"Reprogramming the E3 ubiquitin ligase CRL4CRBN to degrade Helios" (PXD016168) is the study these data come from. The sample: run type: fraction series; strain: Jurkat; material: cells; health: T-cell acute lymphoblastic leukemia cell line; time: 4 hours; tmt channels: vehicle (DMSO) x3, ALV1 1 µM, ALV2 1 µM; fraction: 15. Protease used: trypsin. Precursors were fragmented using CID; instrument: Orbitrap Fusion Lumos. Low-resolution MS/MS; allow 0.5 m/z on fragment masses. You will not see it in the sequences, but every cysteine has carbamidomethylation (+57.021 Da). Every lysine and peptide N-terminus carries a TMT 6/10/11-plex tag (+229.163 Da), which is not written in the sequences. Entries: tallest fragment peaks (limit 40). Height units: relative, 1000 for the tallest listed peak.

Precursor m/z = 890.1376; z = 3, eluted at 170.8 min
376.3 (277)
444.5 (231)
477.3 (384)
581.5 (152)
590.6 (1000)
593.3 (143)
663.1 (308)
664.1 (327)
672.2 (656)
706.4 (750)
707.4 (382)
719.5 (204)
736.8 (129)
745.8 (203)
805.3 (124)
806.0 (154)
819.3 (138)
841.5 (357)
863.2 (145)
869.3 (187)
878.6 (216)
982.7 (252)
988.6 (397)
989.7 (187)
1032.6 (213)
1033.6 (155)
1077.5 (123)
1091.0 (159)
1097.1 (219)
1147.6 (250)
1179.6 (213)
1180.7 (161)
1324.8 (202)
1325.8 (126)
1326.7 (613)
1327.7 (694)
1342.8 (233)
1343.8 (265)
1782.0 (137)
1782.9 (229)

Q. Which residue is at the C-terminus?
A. Lysine, symbol K.

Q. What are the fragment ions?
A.
m/z 590.6: y3
m/z 706.4: b4
m/z 672.2: y11²⁺
m/z 1326.7: b9
m/z 988.6: y7
m/z 477.3: y2
m/z 707.4: b4 M+1
m/z 664.1: b9²⁺
m/z 663.1: y11-H2O²⁺
m/z 376.3: y1
m/z 1342.8: y11
m/z 444.5: y6²⁺
m/z 1032.6: b7
m/z 1179.6: b8
m/z 719.5: y4
m/z 745.8: y12²⁺
m/z 1324.8: y11-H2O
m/z 989.7: y7 M+1
m/z 1180.7: b8 M+1
m/z 1033.6: b7 M+1
m/z 593.3: b3
m/z 819.3: y13²⁺
m/z 1782.0: b14
m/z 1325.8: y11-H2O M+1
m/z 805.3: b12²⁺

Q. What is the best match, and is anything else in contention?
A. FSELPTQM[+15.9949]FPEGATPAEITK
Probability correct: 0.99
Also possible: none

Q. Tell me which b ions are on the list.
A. b3, b4, b7, b8, b9, b12 and b14.

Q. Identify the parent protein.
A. Protein AAR2 homolog (AAR2, Q9Y312), residues 208 to 227.